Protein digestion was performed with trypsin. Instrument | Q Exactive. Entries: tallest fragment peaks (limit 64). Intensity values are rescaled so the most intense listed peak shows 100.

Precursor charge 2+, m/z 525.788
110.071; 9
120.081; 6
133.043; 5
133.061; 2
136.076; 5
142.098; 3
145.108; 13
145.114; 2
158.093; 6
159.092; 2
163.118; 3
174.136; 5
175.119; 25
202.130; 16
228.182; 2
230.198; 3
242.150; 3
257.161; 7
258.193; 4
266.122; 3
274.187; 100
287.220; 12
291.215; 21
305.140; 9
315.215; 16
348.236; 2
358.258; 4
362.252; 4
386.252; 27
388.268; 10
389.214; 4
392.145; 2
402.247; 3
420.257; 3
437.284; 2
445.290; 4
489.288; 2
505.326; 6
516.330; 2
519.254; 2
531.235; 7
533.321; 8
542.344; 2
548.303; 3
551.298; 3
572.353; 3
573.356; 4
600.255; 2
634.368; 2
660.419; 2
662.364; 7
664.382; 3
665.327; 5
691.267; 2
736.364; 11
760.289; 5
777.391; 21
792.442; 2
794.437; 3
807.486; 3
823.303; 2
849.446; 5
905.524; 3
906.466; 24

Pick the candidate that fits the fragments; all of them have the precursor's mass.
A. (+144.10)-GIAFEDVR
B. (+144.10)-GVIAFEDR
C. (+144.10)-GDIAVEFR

(+144.10)-GIAFEDVR, labeled A. Matched b and y ions by option: 12 for A, 3 for B and 3 for C.

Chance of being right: 0.99
Fragment assignments: 120.081 is imm(F) | 145.108 is whole tag | 158.093 is y1-NH3 | 174.136 is a1 | 175.119 is y1 | 202.130 is b1 | 257.161 is y2-NH3 | 274.187 is y2 | 287.220 is a2 | 315.215 is b2 | 358.258 is a3 | 386.252 is b3 | 389.214 is y3 | 392.145 is internal-FED | 505.326 is a4 | 533.321 is b4 | 634.368 is a5 | 662.364 is b5 | 665.327 is y5 | 736.364 is y6 | 777.391 is b6 | 849.446 is y7